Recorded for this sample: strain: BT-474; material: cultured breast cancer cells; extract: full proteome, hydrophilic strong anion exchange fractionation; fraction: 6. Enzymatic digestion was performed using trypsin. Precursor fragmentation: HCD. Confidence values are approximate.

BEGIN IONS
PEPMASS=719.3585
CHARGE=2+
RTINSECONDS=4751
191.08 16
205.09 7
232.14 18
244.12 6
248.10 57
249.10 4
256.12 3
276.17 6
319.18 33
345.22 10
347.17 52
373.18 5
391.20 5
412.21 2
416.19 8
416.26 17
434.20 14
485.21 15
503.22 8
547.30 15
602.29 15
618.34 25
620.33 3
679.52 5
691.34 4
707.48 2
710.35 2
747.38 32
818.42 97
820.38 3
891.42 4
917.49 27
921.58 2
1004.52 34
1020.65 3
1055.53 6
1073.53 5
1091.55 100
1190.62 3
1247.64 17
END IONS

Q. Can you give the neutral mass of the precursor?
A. The expression (m/z − 1.00728) × 2 evaluates to 1436.702 Da.

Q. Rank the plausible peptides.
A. (carb)-FGVSSVAEAMALGR - 0.99

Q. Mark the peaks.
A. 248.10 is b2, 319.18 is a3, 345.22 is y3, 347.17 is b3, 416.19 is b4-H2O, 434.20 is b4, 503.22 is b5-H2O, 547.30 is y5, 602.29 is b6-H2O, 618.34 is y6, 691.34 is b7, 710.35 is p-H2O(2+), 747.38 is y7, 818.42 is y8, 820.38 is b8, 891.42 is b9, 917.49 is y9, 1004.52 is y10, 1073.53 is y11-H2O, 1091.55 is y11, 1190.62 is y12, 1247.64 is y13